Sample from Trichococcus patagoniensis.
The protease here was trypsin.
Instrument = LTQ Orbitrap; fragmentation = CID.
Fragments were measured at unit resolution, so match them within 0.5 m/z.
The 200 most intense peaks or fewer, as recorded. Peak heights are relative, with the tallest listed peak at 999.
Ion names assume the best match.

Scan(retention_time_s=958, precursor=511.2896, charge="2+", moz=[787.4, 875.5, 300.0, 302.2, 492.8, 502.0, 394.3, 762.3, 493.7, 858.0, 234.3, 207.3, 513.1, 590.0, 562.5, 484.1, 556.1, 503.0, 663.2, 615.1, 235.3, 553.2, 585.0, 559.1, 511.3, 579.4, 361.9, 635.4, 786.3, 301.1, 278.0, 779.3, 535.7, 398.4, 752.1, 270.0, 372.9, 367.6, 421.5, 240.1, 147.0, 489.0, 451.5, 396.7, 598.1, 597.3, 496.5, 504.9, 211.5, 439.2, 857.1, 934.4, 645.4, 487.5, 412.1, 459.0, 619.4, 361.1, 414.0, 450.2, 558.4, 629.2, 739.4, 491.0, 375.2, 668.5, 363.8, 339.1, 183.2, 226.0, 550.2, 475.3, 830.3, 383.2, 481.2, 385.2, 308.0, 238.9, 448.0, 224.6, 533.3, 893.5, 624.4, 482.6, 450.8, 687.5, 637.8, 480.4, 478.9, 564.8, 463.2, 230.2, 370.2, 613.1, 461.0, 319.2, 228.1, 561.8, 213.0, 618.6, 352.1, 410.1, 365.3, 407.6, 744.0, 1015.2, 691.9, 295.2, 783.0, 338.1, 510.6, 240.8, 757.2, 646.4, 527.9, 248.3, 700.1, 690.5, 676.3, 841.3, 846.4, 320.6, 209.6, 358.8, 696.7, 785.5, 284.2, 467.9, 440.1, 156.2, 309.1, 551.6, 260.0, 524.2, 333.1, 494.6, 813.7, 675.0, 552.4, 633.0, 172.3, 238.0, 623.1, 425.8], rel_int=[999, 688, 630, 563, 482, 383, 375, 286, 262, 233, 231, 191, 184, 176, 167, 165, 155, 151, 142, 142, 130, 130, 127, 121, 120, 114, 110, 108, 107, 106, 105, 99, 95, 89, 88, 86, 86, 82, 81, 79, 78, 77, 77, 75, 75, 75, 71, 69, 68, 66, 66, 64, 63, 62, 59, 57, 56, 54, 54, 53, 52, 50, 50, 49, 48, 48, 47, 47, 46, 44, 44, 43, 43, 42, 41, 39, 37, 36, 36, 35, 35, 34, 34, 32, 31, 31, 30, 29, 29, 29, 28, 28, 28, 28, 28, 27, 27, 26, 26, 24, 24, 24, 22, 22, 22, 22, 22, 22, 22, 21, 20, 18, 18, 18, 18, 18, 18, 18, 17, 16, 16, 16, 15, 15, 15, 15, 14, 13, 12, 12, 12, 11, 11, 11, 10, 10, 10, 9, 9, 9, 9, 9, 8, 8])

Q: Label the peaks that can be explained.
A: 147.0 = y1; 394.3 = y7 2+; 502.0 = prec-H2O 2+; 615.1 = y5; 663.2 = b6; 762.3 = b7; 787.4 = y7; 875.5 = b8; 934.4 = y8

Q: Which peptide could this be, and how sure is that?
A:
1. SFGDKQVLK [0.98]

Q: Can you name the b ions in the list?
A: b6, b7 and b8.

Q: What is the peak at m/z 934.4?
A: Ion y8 is the peak at m/z 934.4: the last 8 residues (FGDKQVLK), charge 1+.

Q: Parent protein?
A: Amino acid ABC transporter ATP-binding protein (PAAT family) (C8U37_11458, A0A2T5IHL4), residues 10 to 18.